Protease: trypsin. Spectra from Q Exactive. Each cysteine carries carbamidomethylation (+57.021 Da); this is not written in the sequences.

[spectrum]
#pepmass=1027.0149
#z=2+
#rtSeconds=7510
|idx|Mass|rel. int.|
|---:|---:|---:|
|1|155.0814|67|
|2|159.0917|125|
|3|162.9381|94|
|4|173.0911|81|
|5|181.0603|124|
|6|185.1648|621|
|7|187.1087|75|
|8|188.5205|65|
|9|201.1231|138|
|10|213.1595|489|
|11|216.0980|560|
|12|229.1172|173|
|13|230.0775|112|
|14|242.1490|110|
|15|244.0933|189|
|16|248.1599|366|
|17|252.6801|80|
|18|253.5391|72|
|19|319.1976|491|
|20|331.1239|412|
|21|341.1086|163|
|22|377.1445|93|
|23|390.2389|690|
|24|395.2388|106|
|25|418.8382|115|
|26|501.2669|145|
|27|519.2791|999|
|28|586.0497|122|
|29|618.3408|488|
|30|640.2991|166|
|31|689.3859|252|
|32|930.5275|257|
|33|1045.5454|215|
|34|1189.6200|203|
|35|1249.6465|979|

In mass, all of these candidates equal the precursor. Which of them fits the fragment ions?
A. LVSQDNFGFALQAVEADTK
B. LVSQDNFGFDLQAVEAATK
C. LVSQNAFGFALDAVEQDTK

B.

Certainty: high, 99%
Peaks accounted for:
155.0814	AT-H2O internal
173.0911	AT internal
185.1648	a2
187.1087	VS internal
201.1231	DL-CO internal
213.1595	b2
216.0980	SQ internal
229.1172	DL internal
230.0775	DN internal
242.1490	LQ internal
244.0933	QD internal
248.1599	y2
319.1976	y3
331.1239	SQD internal
377.1445	DNF internal
390.2389	y4
501.2669	y5-H2O
519.2791	y5
618.3408	y6
640.2991	b6-NH3
689.3859	y7
930.5275	y9
1045.5454	y10
1249.6465	y12